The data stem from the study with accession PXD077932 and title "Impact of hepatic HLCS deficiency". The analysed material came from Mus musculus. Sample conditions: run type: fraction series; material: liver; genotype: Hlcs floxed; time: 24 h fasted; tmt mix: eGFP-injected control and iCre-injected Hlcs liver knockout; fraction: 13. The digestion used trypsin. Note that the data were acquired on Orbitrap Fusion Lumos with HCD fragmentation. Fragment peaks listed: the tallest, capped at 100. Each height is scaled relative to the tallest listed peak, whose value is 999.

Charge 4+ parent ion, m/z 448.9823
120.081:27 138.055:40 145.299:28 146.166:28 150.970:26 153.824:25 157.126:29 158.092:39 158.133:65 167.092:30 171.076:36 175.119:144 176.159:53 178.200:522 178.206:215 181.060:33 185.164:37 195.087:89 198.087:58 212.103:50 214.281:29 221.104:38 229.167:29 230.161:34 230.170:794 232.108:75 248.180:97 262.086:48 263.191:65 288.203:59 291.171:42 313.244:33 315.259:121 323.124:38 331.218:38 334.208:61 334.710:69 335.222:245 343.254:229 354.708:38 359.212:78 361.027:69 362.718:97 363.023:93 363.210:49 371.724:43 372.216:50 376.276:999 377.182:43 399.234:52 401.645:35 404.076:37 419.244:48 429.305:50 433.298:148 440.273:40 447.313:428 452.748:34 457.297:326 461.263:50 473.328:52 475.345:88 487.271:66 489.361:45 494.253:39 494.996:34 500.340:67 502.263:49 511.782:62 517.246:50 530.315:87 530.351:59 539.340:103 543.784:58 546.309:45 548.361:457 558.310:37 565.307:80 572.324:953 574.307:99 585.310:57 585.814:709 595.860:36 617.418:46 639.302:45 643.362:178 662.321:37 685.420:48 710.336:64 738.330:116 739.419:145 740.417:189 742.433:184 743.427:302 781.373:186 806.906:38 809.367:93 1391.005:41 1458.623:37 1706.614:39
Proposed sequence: (+229.16)-INDAM(+15.99)NM(+15.99)GHTAK(+229.16)
Posterior probability: 0.99
Alternatives: none in contention
Molecular formula: C68[13C]8H127N19[15N]2O24S2
Explained intensity: 43%
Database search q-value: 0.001
Source protein: Ubiquinone biosynthesis protein COQ9, mitochondrial (Coq9, Q8K1Z0)
Position in protein: 272-283
Species: Mus musculus
Observed mass: 1791.900 Da
Assignments: 376.276 is y1 | 447.313 is y2 | 548.361 is y3 | 685.420 is y4 | 371.724 is y5++ | 502.263 is y7++ | 343.254 is b1 | 457.297 is b2 | 572.324 is b3 | 643.362 is b4 | 530.351 is y3-H2O | 334.208 is y4-H2O++ | 362.718 is y5-H2O++ | 363.210 is y5-NH3++ | 440.273 is b2-NH3 | 315.259 is a1 | 429.305 is a2 | 230.170 is cleaved tag